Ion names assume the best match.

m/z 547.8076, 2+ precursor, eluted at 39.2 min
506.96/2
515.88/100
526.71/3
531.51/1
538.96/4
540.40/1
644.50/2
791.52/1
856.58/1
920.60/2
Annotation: 538.96 is parent-H2O(2+), 644.50 is b4, 791.52 is b5, 920.60 is b6
Shortlist:
- [TMT6plex]-TSLLM[Oxidation]ER (0.90)
Modified residues: a TMT 6/10/11-plex tag on the N-terminus and oxidation on M5; Chemical formula: C43[13C]4H84N11[15N]O15S; Calculated monoisotopic mass: 1093.6004 Da; Share of listed intensity explained: 8%; Backbone bonds with an ion: 3 of 6; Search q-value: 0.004; Measured neutral mass: 1093.601 Da; Specificity: one end was not made by the enzyme; Order not shown by the fragments: T1-L4

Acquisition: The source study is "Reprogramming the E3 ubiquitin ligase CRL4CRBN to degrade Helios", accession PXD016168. The sample material stems from Homo sapiens. Peptides were generated by digestion with trypsin. Measured on Orbitrap Fusion Lumos (CID). Fragment masses are of low resolution, good to about 0.5 m/z.